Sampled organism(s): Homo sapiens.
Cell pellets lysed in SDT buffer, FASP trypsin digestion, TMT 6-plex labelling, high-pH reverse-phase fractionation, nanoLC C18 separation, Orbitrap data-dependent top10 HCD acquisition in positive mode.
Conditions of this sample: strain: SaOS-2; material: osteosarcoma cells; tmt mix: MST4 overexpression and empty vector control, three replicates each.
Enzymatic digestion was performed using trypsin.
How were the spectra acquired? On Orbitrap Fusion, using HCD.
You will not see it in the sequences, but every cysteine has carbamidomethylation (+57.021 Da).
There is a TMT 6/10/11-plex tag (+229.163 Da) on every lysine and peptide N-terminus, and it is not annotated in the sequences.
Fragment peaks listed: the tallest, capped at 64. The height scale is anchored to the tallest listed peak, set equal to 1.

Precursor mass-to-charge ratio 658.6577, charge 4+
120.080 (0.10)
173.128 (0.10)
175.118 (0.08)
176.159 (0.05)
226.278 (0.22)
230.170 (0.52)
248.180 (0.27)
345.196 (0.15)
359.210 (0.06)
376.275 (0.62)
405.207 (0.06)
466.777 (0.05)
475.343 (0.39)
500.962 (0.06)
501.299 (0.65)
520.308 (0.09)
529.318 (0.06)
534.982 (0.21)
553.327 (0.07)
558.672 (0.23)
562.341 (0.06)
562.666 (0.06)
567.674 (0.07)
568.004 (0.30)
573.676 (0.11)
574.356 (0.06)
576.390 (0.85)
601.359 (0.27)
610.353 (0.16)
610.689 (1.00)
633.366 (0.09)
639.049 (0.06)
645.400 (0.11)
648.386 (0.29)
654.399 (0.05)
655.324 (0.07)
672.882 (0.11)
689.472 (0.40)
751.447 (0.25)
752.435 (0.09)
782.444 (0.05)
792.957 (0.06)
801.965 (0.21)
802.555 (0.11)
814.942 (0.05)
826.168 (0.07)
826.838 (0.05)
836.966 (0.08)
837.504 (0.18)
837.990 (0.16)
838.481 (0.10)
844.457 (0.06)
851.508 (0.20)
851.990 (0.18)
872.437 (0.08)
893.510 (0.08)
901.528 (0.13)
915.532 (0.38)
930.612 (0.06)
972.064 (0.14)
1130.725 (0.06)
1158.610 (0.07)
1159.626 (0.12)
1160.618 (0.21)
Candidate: DKTEKPDTVQLLTVK (almost certain)
PTMs: only the fixed ones | Error: -0.5 ppm | Intensity explained: 62% | Bond coverage: 11 of 14 | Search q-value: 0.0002 | Precursor neutral mass: 2630.602 Da | Order taken from the database: K2-E4, P6-D7
Fragment assignments:
- y1, 376.275
- y2, 475.343
- y3, 576.390
- y4, 689.472
- y5, 802.555
- y6, 930.612
- y8, 1130.725
- b1, 345.196
- b4++, 466.777
- b5++, 645.400
- b7++, 751.447
- b7+++, 501.299
- b8++, 801.965
- b8+++, 534.982
- b9++, 851.508
- b9+++, 568.004
- b10++, 915.532
- b10+++, 610.689
- b11++, 972.064
- b11+++, 648.386
- b8-H2O++, 792.957
- precursor-NH3++++, 654.399
- tag ion, 230.170